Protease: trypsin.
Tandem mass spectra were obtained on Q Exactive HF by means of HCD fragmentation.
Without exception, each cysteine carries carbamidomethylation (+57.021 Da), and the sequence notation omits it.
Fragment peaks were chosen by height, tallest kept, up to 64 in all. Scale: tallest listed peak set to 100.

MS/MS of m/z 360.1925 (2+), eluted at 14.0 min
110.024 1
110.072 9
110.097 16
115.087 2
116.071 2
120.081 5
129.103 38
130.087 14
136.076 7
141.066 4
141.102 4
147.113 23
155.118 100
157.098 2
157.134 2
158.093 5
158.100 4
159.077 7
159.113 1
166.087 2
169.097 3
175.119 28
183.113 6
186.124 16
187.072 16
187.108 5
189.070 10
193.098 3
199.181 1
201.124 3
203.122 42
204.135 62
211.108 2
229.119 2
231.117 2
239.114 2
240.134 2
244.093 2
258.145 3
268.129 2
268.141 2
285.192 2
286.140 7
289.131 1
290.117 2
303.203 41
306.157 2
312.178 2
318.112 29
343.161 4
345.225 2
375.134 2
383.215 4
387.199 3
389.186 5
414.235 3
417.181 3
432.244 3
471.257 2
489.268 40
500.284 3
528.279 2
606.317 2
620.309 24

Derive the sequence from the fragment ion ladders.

At charge 2+, a precursor m/z of 360.1925 gives a neutral mass of 718.370 Da.

y fragments, read from the C-terminus, starting with one water and one proton (19.018):
y1 147.113: +128.095 = K
y2 204.135: +57.022 = G
y3 303.203: +99.068 = V
y4 432.244: +129.041 = E
y5 489.268: +57.024 = G
y6 620.309: +131.041 = M
Interval from the last y ion to the full peptide (MH+): 99.07 = V

b ladder as read from the N-terminus, with a proton (1.007) as the base:
b2 231.117: +230.110 = a mass that would fit E + T, or M + V
b? 417.181: +186.064 = a mass that would fit W, or A + D, or E + G
Step from the last b ion to MH+ less water: 284.19 = a mass that would fit K + R

Calculated mass 718.368 Da; matched peptide VMGEVGK.

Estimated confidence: near certain
Assigned peaks:
129.103,y1-H2O
130.087,y1-NH3
147.113,y1
157.098,internal VG
159.077,internal GE-CO
186.124,y2-H2O
187.072,internal GE
187.108,y2-NH3
189.070,internal MG
201.124,internal EV-CO
203.122,a2
204.135,y2
211.108,internal EV-H2O
229.119,internal EV
231.117,b2
268.129,internal GEV-H2O
285.192,y3-H2O
286.140,internal GEV
303.203,y3
318.112,internal MGE
343.161,internal GEVG
389.186,a4
414.235,y4-H2O
417.181,b4
432.244,y4
471.257,y5-H2O
489.268,y5
620.309,y6